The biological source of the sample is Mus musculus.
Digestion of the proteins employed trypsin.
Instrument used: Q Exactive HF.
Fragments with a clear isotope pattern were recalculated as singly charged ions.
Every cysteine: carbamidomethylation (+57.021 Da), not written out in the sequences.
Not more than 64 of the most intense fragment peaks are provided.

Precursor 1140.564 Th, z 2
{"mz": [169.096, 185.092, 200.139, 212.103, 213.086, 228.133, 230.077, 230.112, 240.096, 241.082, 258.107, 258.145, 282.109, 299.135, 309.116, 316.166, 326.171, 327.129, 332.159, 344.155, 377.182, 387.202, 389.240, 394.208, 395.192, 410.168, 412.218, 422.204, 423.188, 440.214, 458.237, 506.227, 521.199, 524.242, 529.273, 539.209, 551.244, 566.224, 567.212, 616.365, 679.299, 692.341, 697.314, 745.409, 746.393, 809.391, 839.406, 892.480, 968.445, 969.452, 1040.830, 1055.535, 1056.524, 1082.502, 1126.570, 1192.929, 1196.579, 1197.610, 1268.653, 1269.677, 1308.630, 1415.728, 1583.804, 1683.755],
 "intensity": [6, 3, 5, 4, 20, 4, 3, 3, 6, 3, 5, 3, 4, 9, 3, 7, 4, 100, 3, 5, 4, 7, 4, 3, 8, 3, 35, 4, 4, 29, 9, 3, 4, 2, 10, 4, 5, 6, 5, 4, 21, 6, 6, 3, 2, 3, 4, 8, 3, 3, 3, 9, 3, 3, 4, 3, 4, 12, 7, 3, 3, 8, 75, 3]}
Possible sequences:
1. EQPDNIPAFAAAYFENLLEK	99%
Theoretical neutral mass: 2279.1110 Da; Explained intensity: 65%; Bonds covered: 11 of 19; Protein match: Sperm surface protein Sp17 (Spa17, Q62252); Location: 30-49; Taxon: Mus musculus; Observed mass: 2279.113 Da
Labelled peaks: internal PDN = 327.129 | y14 = 1583.804 | internal PDNI = 440.214 | b6-18 = 679.299 | y10 = 1197.610 | internal PAFAAA = 529.273 | internal PAFAA = 458.237 | y8 = 1055.535 | y12 = 1415.728 | y7 = 892.480 | internal PAF = 316.166 | internal PAFA = 387.202 | y11 = 1268.653 | b5-18 = 566.224 | b2-18 = 240.096 | b6 = 697.314 | b2 = 258.107 | b5-17 = 567.212 | y5 = 616.365 | y3 = 389.240 | internal AAAY = 377.182 | y9 = 1126.570 | b2-17 = 241.082 | y6 = 745.409 | a2 = 230.112 | y2-18 = 258.145